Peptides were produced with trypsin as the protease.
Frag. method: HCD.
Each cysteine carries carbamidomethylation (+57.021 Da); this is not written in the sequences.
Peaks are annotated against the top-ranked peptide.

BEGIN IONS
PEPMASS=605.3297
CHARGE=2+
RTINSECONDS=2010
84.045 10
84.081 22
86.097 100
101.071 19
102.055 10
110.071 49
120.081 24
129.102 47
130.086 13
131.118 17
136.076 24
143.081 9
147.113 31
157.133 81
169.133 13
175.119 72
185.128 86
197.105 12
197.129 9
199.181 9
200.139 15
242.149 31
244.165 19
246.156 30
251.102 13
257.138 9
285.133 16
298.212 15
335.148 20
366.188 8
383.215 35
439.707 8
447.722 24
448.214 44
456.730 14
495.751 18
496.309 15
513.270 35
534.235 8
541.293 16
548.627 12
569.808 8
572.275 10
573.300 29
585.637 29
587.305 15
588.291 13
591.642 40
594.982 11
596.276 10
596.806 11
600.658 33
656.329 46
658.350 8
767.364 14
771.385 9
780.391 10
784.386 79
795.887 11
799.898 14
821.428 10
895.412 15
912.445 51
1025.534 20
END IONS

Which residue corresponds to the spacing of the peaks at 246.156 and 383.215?
The spacing of 137.059 matches histidine (H), whose residue mass is 137.059.

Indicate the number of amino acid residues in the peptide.
It contains 10 residues.

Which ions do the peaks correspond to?
m/z 175.119: y1
m/z 246.156: y2
m/z 383.215: y3
m/z 656.329: y5
m/z 784.386: y6
m/z 912.445: y7
m/z 456.730: y7(2+)
m/z 1025.534: y8
m/z 513.270: y8(2+)
m/z 569.808: y9(2+)
m/z 185.128: b2
m/z 298.212: b3
m/z 366.188: y3-17
m/z 767.364: y6-17
m/z 895.412: y7-17
m/z 448.214: y7-17(2+)
m/z 157.133: a2
m/z 242.149: internal LQ
m/z 84.045: Q-17 immonium
m/z 86.097: L/I immonium
m/z 101.071: Q immonium
m/z 110.071: H immonium

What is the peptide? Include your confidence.
ALLQQCLHAR (prob. 0.99)